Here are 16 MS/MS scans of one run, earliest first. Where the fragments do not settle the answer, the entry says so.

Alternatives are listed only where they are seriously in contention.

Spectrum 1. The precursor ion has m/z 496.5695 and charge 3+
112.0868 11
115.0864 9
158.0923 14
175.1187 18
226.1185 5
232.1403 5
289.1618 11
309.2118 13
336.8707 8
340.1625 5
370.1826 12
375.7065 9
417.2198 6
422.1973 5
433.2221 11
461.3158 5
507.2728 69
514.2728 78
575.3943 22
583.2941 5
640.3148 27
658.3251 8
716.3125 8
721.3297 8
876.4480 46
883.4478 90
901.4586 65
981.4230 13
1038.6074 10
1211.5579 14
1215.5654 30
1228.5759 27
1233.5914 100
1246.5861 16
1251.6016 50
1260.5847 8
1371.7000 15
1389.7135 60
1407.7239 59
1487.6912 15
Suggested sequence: (+304.21)-SDSRGS(+79.97)PQGGR, confident, 98%
Mods: a TMTpro tag on the N-terminus and phosphorylation on S6; Molecular formula: C49[13C]7H96N19[15N]2O24P; Bond coverage: 7 of 10
Fragment assignments: 175.12 y1, 232.14 y2, 289.16 y3, 417.22 y4, 514.27 y5, 981.42 y9, 507.27 b2, 375.71 b4++, 158.09 y1-NH3, 583.29 y6-H3PO4, 640.31 y7-H3PO4, 883.45 y9-H3PO4, 876.45 b6-H3PO4, 1487.69 prec, 340.16 internal PQGG, 112.09 immonium R-NH3

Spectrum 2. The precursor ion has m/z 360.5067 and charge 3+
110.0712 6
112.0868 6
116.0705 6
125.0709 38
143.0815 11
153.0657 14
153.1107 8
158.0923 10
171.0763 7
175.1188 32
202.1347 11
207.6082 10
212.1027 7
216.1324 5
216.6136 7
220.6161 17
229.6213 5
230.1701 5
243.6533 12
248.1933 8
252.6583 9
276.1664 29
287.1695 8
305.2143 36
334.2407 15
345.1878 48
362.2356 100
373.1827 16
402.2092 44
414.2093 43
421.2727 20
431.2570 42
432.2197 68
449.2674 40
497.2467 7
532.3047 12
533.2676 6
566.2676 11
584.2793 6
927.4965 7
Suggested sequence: (+304.21)-GSTSS(+79.97)TR, leaning, 75%; alternatively (+304.21)-GSTS(+79.97)STR, doubtful, 20%
These differ only in where the modification sits.
Fragment assignments for the leading candidate: 175.12 y1, 276.17 y2, 362.24 b1, 449.27 b2, 158.09 y1-NH3, 345.19 y3-H3PO4, 432.22 y4-H3PO4, 216.61 y4-H3PO4++, 533.27 y5-H3PO4, 431.26 b2-H2O, 532.30 b3-H2O, 334.24 a1, 421.27 a2, 112.09 immonium R-NH3, 305.21 tag ion

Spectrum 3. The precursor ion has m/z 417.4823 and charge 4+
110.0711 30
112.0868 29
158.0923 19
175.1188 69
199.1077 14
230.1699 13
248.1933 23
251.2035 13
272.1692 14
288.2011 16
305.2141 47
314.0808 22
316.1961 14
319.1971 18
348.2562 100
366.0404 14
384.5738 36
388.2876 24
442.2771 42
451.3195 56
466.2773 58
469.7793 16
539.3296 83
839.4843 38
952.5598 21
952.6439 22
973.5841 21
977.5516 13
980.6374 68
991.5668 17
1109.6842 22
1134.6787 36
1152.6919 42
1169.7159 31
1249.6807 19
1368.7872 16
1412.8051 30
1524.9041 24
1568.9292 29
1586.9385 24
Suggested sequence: (+304.21)-RTS(+79.97)VGSRPPAVR, leaning, 75%; alternatively (+304.21)-RT(+79.97)SVGSRPPAVR, doubtful, 15%
These differ only in where the modification sits.
Fragment assignments for the leading candidate: 175.12 y1, 442.28 y4, 539.33 y5, 839.48 y8, 469.78 y9++, 158.09 y1-NH3, 316.20 b3-H3PO4++, 112.09 immonium R-NH3, 305.21 tag ion

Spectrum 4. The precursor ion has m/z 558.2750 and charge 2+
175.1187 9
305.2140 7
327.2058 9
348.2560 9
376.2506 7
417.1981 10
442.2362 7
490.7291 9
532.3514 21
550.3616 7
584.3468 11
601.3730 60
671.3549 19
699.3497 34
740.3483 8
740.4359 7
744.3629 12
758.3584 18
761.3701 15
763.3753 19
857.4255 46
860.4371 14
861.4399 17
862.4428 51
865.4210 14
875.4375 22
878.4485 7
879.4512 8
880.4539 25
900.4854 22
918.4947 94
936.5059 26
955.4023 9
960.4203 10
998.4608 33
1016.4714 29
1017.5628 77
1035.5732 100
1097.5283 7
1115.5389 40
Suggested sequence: (+304.21)-ARS(+79.97)PSDV, confident, 98%
Mods: a TMTpro tag on the N-terminus and phosphorylation on S3; Molecular formula: C37[13C]7H76N11[15N]2O18P; Bond coverage: 4 of 6; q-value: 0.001
Fragment assignments: 417.20 y4, 376.25 b1, 532.35 b2, 699.35 b3, 998.46 b6, 601.37 b3-H3PO4, 865.42 b5-H2O, 900.49 b6-H3PO4, 490.73 b6-H2O++, 348.26 a1, 671.35 a3, 1115.54 prec, 305.21 tag ion

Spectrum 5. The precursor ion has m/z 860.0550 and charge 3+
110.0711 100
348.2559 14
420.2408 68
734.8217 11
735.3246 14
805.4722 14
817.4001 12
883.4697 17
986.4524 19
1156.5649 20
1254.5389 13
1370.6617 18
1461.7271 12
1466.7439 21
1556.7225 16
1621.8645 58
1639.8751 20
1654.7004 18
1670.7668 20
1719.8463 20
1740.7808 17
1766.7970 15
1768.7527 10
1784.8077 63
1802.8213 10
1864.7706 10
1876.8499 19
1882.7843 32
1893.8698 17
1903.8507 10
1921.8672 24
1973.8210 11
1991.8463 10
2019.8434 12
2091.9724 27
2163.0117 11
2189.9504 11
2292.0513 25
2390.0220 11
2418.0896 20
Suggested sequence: (+304.21)-DHRTS(+79.97)ASDVDADNNHLGAEVA, tentative, 50%; alternatively (+304.21)-DHRTSAS(+79.97)DVDADNNHLGAEVA, doubtful, 30%; alternatively (+304.21)-DHRT(+79.97)SASDVDADNNHLGAEVA, doubtful, 15%
These differ only in where the modification sits.
Fragment assignments for the leading candidate: 420.24 b1, 1254.54 b8, 734.82 b10++, 1654.70 b12, 1768.75 b13, 1882.78 b14, 2019.84 b15, 2189.95 b17, 2390.02 b19, 883.47 b5-H3PO4, 1156.56 b8-H3PO4, 1370.66 b10-H3PO4, 1556.72 b12-H3PO4, 1670.77 b13-H3PO4, 1784.81 b14-H3PO4, 1864.77 b14-H2O, 1921.87 b15-H3PO4, 2091.97 b17-H3PO4, 2163.01 b18-H3PO4, 2292.05 b19-H3PO4, 1991.85 a15, 110.07 immonium H, 735.32 b10++ isotope

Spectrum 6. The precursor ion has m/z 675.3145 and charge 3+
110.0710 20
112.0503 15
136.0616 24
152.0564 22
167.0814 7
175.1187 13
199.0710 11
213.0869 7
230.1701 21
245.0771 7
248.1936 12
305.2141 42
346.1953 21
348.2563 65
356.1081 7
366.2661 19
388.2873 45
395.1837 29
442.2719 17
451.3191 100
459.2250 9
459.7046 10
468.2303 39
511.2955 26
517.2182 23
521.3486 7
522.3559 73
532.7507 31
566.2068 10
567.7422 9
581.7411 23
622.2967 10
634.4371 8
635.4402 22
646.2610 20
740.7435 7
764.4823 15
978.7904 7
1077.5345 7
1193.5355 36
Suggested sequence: (+304.21)-HS(+79.97)PT(+79.97)EDEEIAK(+304.21), confident, 99%
Mods: a TMTpro tag on the N-terminus, phosphorylation on S2, phosphorylation on T4 and a TMTpro tag on K11; Molecular formula: C68[13C]14H134N16[15N]4O34P2; Bond coverage: 6 of 10; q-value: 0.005
Fragment assignments: 451.32 y1, 522.36 y2, 635.44 y3, 764.48 y4, 442.27 b1, 566.21 b6++, 511.30 b2-H3PO4, 395.18 b4-H3PO4++, 459.70 b5-H3PO4++, 517.22 b6-H3PO4++, 581.74 b7-H3PO4++, 646.26 b8-H3PO4++, 245.08 internal ED, 110.07 immonium H, 305.21 tag ion

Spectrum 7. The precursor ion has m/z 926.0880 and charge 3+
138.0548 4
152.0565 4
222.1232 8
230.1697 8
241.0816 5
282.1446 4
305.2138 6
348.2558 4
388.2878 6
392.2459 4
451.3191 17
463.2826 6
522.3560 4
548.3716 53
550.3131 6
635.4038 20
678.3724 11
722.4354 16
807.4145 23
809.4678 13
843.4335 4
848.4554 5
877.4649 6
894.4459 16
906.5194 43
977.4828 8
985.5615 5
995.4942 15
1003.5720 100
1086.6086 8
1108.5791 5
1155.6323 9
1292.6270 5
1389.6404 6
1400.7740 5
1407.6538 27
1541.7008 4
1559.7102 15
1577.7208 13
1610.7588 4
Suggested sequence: (+304.21)-SASQESTLS(+79.97)DDST(+79.97)PPSSSPK(+304.21), leaning, 75%; alternatively (+304.21)-SASQESTLS(+79.97)DDS(+79.97)TPPSSSPK(+304.21), doubtful, 10%; alternatively (+304.21)-SASQESTLSDDS(+79.97)T(+79.97)PPSSSPK(+304.21), doubtful, 10%
These differ only in where the modification sits.
Fragment assignments for the leading candidate: 451.32 y1, 548.37 y2, 635.40 y3, 722.44 y4, 809.47 y5, 906.52 y6, 1003.57 y7, 392.25 b1, 463.28 b2, 550.31 b3, 678.37 b4, 807.41 b5, 894.45 b6, 995.49 b7, 1108.58 b8, 985.56 y7-H2O, 1086.61 y8-H3PO4, 977.48 b7-H2O, 1292.63 b10-H3PO4, 1407.65 b11-H3PO4, 282.14 internal PPS, 305.21 tag ion

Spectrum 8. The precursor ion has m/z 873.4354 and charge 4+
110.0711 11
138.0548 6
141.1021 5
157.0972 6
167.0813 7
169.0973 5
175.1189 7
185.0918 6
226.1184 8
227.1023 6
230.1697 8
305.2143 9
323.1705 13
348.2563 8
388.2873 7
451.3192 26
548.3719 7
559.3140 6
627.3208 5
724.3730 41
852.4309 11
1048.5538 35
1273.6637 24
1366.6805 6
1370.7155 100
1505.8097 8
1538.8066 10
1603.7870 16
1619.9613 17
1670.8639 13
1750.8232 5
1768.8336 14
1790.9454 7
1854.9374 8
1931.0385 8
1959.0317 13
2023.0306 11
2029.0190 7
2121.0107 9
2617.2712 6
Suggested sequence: (+304.21)-ANS(+79.97)VQASRPAPASM(+15.99)PSPAPPQPVQPGPPGGSR, fairly confident, 85%; alternatively (+304.21)-ANSVQAS(+79.97)RPAPASM(+15.99)PSPAPPQPVQPGPPGGSR, doubtful, 5%
These differ only in where the modification sits.
Mods: a TMTpro tag on the N-terminus, phosphorylation on S3 and oxidation on M14; Molecular formula: C140[13C]7H238N43[15N]2O49PS; Bond coverage: 10 of 31; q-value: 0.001
Fragment assignments for the leading candidate: 175.12 y1, 627.32 y7, 724.37 y8, 852.43 y9, 1048.55 y11, 1273.66 y13, 1370.72 y14, 1538.81 y16, 1366.68 b10, 1768.83 b14, 2121.01 b18, 559.31 b3-H3PO4, 1603.79 b13-H2O, 1670.86 b14-H3PO4, 1750.82 b14-H2O, 1854.94 b16-H3PO4, 2023.03 b18-H3PO4, 348.26 a1, 141.10 internal PA-CO, 157.10 internal PS-CO, 167.08 internal PS-H2O, 169.10 internal PA, 185.09 internal PS, 226.12 internal PQ, 323.17 internal PPQ, 305.21 tag ion

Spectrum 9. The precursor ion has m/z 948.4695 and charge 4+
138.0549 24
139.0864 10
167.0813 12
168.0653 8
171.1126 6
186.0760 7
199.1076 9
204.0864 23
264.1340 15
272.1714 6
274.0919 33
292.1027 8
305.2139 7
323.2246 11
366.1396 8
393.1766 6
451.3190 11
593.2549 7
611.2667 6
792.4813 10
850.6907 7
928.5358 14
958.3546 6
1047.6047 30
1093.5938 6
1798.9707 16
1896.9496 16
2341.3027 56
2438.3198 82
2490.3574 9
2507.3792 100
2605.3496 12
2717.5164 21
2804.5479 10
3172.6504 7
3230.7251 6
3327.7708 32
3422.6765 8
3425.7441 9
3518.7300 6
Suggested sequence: (+304.21)-TPS(+79.97)PPEEAS(+79.97)PLPSPTASPNHTLAPASPAPVRPR, doubtful, 10%; alternatively (+304.21)-TPS(+79.97)PPEEASPLPS(+79.97)PTASPNHTLAPASPAPVRPR, doubtful, 10%; alternatively (+304.21)-TPS(+79.97)PPEEASPLPSPTAS(+79.97)PNHTLAPASPAPVRPR, doubtful, 10%; alternatively (+304.21)-T(+79.97)PS(+79.97)PPEEASPLPSPTASPNHTLAPASPAPVRPR, doubtful, 10%
These differ only in where the modification sits.
Fragment assignments for the leading candidate: 272.17 y2, 792.48 y7, 1047.60 y10, 3518.73 b32-H3PO4, 305.21 tag ion

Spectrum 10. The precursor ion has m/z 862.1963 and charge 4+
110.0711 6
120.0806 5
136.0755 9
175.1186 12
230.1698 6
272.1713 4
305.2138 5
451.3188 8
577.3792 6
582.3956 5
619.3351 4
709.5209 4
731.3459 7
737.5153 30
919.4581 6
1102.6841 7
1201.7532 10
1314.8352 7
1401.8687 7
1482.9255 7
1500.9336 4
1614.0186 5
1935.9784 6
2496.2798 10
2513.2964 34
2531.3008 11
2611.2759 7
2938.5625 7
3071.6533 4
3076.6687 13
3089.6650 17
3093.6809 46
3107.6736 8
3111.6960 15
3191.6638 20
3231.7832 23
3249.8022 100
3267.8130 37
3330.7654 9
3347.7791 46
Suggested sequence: (+304.21)-K(+304.21)PPGNVISVIQHTNSLS(+79.97)RPNS(+79.97)FER, doubtful, 35%; alternatively (+304.21)-K(+304.21)PPGNVISVIQHTNS(+79.97)LSRPNS(+79.97)FER, doubtful, 30%; alternatively (+304.21)-K(+304.21)PPGNVISVIQHT(+79.97)NSLSRPNS(+79.97)FER, doubtful, 15%
These differ only in where the modification sits.
Fragment assignments for the leading candidate: 175.12 y1, 737.52 b1, 1102.68 b5, 1201.75 b6, 1314.84 b7, 1401.87 b8, 1500.93 b9, 1614.02 b10, 731.35 y6-H3PO4, 2611.28 y23-H3PO4, 1482.93 b9-H2O, 709.52 a1, 110.07 immonium H, 120.08 immonium F, 305.21 tag ion

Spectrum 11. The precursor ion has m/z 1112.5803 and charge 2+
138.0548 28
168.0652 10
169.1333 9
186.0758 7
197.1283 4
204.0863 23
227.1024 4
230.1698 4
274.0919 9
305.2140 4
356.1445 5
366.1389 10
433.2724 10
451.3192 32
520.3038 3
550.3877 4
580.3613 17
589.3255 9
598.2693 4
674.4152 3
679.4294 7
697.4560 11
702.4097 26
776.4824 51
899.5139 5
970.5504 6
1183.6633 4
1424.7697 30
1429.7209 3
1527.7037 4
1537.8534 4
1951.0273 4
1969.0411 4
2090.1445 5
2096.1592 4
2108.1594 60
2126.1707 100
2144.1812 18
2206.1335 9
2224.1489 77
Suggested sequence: (+304.21)-QSS(+79.97)LPGSGGVASDFVK(+304.21), confident, 98%
Mods: a TMTpro tag on the N-terminus, phosphorylation on S3 and a TMTpro tag on K16; Molecular formula: C82[13C]14H157N20[15N]4O33P; Bond coverage: 10 of 15; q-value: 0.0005
Fragment assignments: 451.32 y1, 550.39 y2, 697.46 y3, 899.51 y5, 970.55 y6, 1183.66 y9, 1424.77 y12, 1537.85 y13, 433.27 b1, 520.30 b2, 1527.70 b13, 589.33 b3-H3PO4, 702.41 b4-H3PO4, 1429.72 b13-H3PO4, 2224.15 prec, 305.21 tag ion

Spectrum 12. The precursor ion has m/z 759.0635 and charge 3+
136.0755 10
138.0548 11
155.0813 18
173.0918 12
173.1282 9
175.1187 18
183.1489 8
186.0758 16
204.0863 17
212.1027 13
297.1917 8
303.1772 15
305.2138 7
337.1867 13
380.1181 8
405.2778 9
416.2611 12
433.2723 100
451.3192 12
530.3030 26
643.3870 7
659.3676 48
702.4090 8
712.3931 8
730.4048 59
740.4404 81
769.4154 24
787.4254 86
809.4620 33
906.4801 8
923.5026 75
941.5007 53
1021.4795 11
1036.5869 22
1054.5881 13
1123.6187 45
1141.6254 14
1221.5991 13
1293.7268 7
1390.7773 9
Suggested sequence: (+304.21)-QPEAGPGLSLNS(+79.97)PINIQR, confident, 99%
Mods: a TMTpro tag on the N-terminus and phosphorylation on S12; Molecular formula: C89[13C]7H161N26[15N]2O33P; Bond coverage: 14 of 17
Fragment assignments: 175.12 y1, 303.18 y2, 416.26 y3, 530.30 y4, 643.39 y5, 740.44 y6, 1021.48 y8, 1221.60 y10, 433.27 b1, 659.37 b3, 730.40 b4, 787.43 b5, 941.50 b7, 1054.59 b8, 1141.63 b9, 809.46 y7-H3PO4, 1293.73 y12-H3PO4, 1390.78 y13-H3PO4, 712.39 b4-H2O, 769.42 b5-H2O, 405.28 a1, 702.41 a4, 155.08 internal GP, 212.10 internal GPG, 305.21 tag ion

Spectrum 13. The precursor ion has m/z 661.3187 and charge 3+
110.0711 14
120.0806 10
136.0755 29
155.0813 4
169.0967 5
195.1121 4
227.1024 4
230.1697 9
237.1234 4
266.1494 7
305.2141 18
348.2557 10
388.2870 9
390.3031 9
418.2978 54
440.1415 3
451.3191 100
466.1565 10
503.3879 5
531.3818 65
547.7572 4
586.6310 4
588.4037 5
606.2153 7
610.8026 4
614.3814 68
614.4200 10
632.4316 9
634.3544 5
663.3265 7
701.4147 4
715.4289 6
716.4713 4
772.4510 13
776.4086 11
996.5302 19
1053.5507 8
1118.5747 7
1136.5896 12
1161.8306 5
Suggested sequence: (+304.21)-LITT(+79.97)DS(+79.97)DGTYK(+304.21), fairly confident, 90%; alternatively (+304.21)-LIT(+79.97)TDS(+79.97)DGTYK(+304.21), doubtful, 5%
These differ only in where the modification sits.
Mods: a TMTpro tag on the N-terminus, phosphorylation on T4, phosphorylation on S6 and a TMTpro tag on K11; Molecular formula: C68[13C]14H136N14[15N]4O33P2; Bond coverage: 7 of 10; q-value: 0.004
Fragment assignments for the leading candidate: 451.32 y1, 614.38 y2, 715.43 y3, 772.45 y4, 418.30 b1, 531.38 b2, 632.43 b3, 614.42 b3-H2O, 390.30 a1, 503.39 a2, 136.08 immonium Y, 305.21 tag ion

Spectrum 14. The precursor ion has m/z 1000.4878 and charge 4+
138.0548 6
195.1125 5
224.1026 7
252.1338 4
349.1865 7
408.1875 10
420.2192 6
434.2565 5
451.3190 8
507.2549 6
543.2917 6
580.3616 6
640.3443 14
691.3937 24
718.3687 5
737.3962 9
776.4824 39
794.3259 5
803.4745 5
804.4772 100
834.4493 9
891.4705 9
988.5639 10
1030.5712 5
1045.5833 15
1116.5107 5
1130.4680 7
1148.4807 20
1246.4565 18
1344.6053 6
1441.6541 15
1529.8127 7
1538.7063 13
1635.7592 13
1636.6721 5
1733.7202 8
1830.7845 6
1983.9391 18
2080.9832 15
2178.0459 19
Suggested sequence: (+304.21)-ELSGLPSGPSVGSGPPPPPPGPPPPPVPTSS(+79.97)GSDDSASR, doubtful, 35%; alternatively (+304.21)-ELSGLPSGPSVGSGPPPPPPGPPPPPVPTS(+79.97)SGSDDSASR, doubtful, 35%; alternatively (+304.21)-ELSGLPSGPSVGSGPPPPPPGPPPPPVPT(+79.97)SSGSDDSASR, doubtful, 15%
These differ only in where the modification sits.
Fragment assignments for the leading candidate: 420.22 y4, 794.33 y8, 1246.46 y12, 1636.67 y16, 1733.72 y17, 1830.78 y18, 434.26 b1, 691.39 b4, 804.48 b5, 988.56 b7, 1045.58 b8, 1529.81 b14, 1148.48 y12-H3PO4, 1344.61 y14-H3PO4, 1441.65 y15-H3PO4, 1538.71 y16-H3PO4, 1635.76 y17-H3PO4, 1983.94 y21-H3PO4, 2080.98 y22-H3PO4, 2178.05 y23-H3PO4, 776.48 a5, 195.11 internal PP, 252.13 internal GPP, 349.19 internal GPPP, 543.29 internal PPPPPG

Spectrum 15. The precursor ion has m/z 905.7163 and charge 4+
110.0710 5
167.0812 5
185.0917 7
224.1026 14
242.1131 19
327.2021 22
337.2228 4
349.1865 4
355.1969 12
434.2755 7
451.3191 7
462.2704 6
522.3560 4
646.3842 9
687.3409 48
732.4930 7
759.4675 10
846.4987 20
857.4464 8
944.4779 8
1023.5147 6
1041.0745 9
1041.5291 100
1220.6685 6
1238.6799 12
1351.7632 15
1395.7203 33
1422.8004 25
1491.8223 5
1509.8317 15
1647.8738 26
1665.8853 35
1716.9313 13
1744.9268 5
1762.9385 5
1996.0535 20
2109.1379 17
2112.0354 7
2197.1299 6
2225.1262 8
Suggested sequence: (+304.21)-LNNLSPASHLASSS(+79.97)PPPGLPSGLPSGLPSGSPSR, leaning, 70%; alternatively (+304.21)-LNNLSPASHLASS(+79.97)SPPPGLPSGLPSGLPSGSPSR, doubtful, 15%
These differ only in where the modification sits.
Fragment assignments for the leading candidate: 687.34 y7, 857.45 y9, 944.48 y10, 1041.53 y11, 1395.72 y15, 646.38 b3, 759.47 b4, 846.50 b5, 1238.68 b9, 1351.76 b10, 1422.80 b11, 1509.83 b12, 2112.04 b18, 2225.13 b19, 1023.51 y11-H2O, 1220.67 b9-H2O, 1491.82 b12-H2O, 1665.89 b14-H3PO4, 1762.94 b15-H3PO4, 2197.13 a19, 167.08 internal SP-H2O, 185.09 internal SP, 224.10 internal PSG-H2O, 242.11 internal PSG, 349.19 internal PPPG, 355.20 internal GLPS, 462.27 internal PPPGL, 110.07 immonium H

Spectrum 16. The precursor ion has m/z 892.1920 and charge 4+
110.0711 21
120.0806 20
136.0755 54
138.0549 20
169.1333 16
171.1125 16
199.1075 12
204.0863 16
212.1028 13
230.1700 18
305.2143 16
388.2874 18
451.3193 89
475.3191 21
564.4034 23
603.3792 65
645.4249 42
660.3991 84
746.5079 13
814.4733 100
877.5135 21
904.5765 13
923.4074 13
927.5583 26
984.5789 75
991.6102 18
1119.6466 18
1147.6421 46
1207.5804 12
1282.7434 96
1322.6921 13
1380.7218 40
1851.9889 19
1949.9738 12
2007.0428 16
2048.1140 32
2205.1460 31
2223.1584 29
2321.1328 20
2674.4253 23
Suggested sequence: (+304.21)-GLQGPGLGYPTS(+79.97)STEDLQPGHSSAS(+79.97)LIK(+304.21), doubtful, 30%; alternatively (+304.21)-GLQGPGLGYPTSS(+79.97)TEDLQPGHSSAS(+79.97)LIK(+304.21), doubtful, 30%; alternatively (+304.21)-GLQGPGLGYPTSST(+79.97)EDLQPGHSSAS(+79.97)LIK(+304.21), doubtful, 15%; alternatively (+304.21)-GLQGPGLGYPT(+79.97)SSTEDLQPGHSSAS(+79.97)LIK(+304.21), doubtful, 10%
These differ only in where the modification sits.
Fragment assignments for the leading candidate: 451.32 y1, 564.40 y2, 1380.72 y10, 475.32 b2, 603.38 b3, 660.40 b4, 814.47 b6, 927.56 b7, 984.58 b8, 1147.64 b9, 746.51 y4-H3PO4, 904.58 y6-H3PO4, 991.61 y7-H3PO4, 1282.74 y10-H3PO4, 2321.13 y19-H3PO4, 1119.65 a9, 171.11 internal GL, 199.11 internal PT, 212.10 internal GPG, 110.07 immonium H, 136.08 immonium Y, 305.21 tag ion

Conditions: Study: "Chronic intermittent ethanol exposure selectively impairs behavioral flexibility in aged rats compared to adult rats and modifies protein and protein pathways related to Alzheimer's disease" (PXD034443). The origin of the sample is Rattus norvegicus. Sample details: material: hippocampus; time: aged (70 weeks old at start); extract: phosphopeptide enrichment; tmt mix: ethanol gavage and water gavage rats; fraction: 11. Protease for the digest: trypsin. MS instrument: Q Exactive HF.